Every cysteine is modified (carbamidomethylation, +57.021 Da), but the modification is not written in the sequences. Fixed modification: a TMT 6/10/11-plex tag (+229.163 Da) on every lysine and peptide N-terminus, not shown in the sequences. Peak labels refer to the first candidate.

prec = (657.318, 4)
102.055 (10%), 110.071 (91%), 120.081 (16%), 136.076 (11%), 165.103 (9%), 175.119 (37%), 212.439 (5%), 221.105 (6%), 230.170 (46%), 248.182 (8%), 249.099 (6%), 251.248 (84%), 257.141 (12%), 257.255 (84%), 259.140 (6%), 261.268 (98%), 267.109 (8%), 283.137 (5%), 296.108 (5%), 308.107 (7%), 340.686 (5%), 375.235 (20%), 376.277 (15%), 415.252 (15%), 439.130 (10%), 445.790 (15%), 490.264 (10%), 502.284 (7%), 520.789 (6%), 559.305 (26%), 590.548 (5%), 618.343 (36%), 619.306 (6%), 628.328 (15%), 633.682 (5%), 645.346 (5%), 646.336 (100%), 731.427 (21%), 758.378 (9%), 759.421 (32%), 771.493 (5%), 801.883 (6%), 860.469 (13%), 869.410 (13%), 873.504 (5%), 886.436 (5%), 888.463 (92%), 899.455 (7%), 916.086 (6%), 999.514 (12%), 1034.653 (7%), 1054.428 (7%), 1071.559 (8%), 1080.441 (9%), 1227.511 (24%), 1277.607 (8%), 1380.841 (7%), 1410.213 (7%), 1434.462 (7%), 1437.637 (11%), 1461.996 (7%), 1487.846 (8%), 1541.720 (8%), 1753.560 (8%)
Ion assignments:
b5	646.336
b7	888.463
imm(H)	110.071
whole tag	230.170
y1	175.119
a5	618.343
b6	759.421
b4	559.305
a6	731.427
y3	375.235
imm(F)	120.081
b5-18	628.328
b2	415.252
a7	860.469
y8-17	999.514
imm(Y)	136.076
y11-17	1437.637
imm(E)	102.055
y4	490.264
internal CYD	439.130
y6-17	758.378
y10-17	1277.607
internal EH	267.109
internal FC	308.107
b3	502.284
y5	619.306
internal EH-18	249.099
y6^3+	259.140
y7-17	886.436
Interpretation: GQSGSIEHFCYDIQREDVTR
Match confidence: secure, 99%
Modifications: only the fixed ones
Molecular formula: C108[13C]4H173N32[15N]O38S
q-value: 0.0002
From protein: Transglutaminase 1 (MGAL_10B017019, A0A8B6CJ09)
Location: 233-252
Species: Mytilus galloprovincialis
Neutral mass: 2625.243 Da

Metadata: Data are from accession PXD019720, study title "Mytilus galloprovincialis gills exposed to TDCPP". Sample origin: Mytilus galloprovincialis. The sample: run type: fraction series; material: gills; mixed conditions: control, solvent control (acetone) and TDCPP 10 µg/L at 7 and 28 days; extract: high pH reversed-phase peptide fraction; fraction: fraction 6. Proteins were proteolysed with trypsin. Instrument used: LTQ Orbitrap Elite.